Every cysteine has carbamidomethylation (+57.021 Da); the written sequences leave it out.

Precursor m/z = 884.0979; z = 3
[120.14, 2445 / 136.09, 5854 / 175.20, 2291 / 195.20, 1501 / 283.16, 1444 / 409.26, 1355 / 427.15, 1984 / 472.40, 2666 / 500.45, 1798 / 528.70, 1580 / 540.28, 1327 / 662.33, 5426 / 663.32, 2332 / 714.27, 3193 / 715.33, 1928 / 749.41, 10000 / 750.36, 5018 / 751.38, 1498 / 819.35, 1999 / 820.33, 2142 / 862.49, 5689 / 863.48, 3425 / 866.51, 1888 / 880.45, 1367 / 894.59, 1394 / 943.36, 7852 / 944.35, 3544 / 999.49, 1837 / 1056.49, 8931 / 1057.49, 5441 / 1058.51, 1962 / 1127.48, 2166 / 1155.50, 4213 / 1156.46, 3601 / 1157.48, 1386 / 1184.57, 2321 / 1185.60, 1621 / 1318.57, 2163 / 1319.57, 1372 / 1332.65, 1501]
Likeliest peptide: ARN(+0.98)EQDGGDLVYFQGHISPGVYAR [45%]; or ARNEQDGGDLVYFQGHISPGVYAR picked at isotope +1 [35%]; or ARNEQ(+0.98)DGGDLVYFQGHISPGVYAR [10%]
Protein match: Pyruvate dehydrogenase E1 component (aceE, P0AFG9) | Residues: 128-151 | Taxon: Escherichia coli | Measured neutral mass: 2649.272 Da
Labelled peaks (best match):
ion	m/z
immonium F	120.14
immonium Y	136.09
y1	175.20
y5²⁺	283.16
y3	409.26
y9²⁺	500.45
y6	662.33
y6 iso1	663.32
y7	749.41
y7 iso1	750.36
y8	862.49
y8 iso1	863.48
y9	999.49
y10	1056.49
y11	1184.57
y11 iso1	1185.60

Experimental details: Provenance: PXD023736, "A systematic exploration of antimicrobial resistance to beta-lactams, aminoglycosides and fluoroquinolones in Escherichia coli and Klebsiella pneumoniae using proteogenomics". Organism(s): Escherichia coli. Recorded for this sample: material: cell pellet; medium: Mueller-Hinton II broth; time: overnight culture. Digestion of the proteins employed trypsin. MS2 spectra: HCD, acquired on Orbitrap Fusion Lumos. Fragment m/z values are accurate only to about 0.5.